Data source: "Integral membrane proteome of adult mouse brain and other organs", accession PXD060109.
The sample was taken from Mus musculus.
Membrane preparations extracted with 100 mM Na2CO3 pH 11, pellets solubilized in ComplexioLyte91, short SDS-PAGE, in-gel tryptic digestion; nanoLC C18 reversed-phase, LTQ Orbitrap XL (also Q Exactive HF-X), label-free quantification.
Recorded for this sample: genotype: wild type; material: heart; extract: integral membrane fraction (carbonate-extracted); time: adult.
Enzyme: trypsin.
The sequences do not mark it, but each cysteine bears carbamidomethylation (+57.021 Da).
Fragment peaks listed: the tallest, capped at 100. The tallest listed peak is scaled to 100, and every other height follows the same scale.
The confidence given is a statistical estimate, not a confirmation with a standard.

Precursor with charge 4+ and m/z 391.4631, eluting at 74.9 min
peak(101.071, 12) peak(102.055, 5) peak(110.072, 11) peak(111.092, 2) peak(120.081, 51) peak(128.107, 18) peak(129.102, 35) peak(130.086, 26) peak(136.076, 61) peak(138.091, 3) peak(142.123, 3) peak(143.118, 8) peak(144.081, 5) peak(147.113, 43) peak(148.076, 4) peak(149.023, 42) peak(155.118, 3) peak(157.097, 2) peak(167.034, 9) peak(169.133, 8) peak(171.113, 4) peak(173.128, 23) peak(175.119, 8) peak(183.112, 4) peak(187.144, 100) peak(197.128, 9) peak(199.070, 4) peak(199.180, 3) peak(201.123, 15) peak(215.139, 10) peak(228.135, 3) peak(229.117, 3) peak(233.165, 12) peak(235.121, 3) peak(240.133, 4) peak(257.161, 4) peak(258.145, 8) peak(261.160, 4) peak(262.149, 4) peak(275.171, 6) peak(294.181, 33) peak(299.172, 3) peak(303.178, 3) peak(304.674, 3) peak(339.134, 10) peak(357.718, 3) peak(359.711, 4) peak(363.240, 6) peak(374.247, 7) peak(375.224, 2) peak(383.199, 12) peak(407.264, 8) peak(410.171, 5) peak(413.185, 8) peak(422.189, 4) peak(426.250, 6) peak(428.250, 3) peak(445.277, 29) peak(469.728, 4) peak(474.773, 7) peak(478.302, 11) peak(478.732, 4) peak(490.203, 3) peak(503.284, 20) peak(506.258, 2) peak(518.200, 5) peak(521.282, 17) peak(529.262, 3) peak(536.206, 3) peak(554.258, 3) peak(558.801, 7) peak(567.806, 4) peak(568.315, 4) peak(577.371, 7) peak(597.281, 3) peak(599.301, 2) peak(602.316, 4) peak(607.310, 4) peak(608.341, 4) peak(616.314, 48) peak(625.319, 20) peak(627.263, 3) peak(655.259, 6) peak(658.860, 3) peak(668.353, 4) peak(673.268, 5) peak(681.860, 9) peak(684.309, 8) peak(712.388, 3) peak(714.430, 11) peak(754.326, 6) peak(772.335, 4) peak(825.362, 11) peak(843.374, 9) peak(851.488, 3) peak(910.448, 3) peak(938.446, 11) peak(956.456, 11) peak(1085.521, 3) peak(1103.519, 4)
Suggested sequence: VTLS[+27.9949]EGPHHVALFK 0.90
Formula: C72H111N19O20
Monoisotopic mass: 1561.8253 Da
Backbone bonds with an ion: 12 of 13
Precursor neutral mass: 1561.823 Da
Peaks accounted for:
147.11 → y1
294.18 → y2
407.26 → y3
478.30 → y4
577.37 → y5
714.43 → y6
357.72 → y6++
851.49 → y7
426.25 → y7++
474.77 → y8++
503.28 → y9++
567.81 → y10++
625.32 → y11++
681.86 → y12++
201.12 → b2
129.10 → y1-H2O
130.09 → y1-NH3
558.80 → y10-H2O++
616.31 → y11-H2O++
183.11 → b2-H2O
173.13 → a2
102.06 → imm. E
110.07 → imm. H
120.08 → imm. F